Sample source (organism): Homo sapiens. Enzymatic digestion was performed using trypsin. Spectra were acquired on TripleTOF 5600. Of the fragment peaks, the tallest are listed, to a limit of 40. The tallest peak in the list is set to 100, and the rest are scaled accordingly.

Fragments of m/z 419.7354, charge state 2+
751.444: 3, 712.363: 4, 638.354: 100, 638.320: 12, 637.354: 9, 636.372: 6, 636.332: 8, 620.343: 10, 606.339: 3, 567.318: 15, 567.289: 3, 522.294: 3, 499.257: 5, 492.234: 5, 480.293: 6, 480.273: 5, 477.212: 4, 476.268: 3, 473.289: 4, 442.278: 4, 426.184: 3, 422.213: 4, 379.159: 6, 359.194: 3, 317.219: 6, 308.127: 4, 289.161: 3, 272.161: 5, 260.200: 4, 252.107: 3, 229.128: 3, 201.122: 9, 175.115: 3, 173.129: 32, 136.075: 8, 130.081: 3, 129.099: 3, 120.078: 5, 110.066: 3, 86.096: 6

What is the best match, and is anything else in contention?
- SLASYGLK (prob. 0.99)

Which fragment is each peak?
86.096 -> L/I immonium, 136.075 -> Y immonium, 173.129 -> a2+, 201.122 -> b2+, 260.200 -> y2+, 272.161 -> b3+, 308.127 -> int SYG, 317.219 -> y3+, 359.194 -> b4+, 379.159 -> int ASYG, 480.273 -> y4+, 567.318 -> y5+, 620.343 -> y6-H2O+, 638.354 -> y6+, 751.444 -> y7+